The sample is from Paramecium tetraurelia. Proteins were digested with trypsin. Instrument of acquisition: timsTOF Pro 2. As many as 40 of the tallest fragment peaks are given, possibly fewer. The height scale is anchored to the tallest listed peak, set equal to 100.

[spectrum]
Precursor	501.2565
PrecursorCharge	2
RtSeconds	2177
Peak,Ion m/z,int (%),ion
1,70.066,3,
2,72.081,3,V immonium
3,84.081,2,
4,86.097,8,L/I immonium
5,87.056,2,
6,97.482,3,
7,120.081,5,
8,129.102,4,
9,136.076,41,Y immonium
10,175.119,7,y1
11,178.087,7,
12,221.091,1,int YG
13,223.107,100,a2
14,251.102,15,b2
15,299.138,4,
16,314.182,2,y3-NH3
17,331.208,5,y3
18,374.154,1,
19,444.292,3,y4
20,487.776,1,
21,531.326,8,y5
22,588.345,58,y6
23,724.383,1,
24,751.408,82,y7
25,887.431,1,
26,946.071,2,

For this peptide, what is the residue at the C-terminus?
R, that is, arginine.

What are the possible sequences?
SYYGSLGVR (high, 99%)

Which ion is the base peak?
The peak at m/z 223.107 is assigned to a2, which represents the first 2 residues (SY), charge 1+, minus CO.

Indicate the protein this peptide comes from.
RCC1-like domain-containing protein (GSPATT00002334001, A0DGN8), residues 256 to 264 (not unique: other genes encoding it, 3).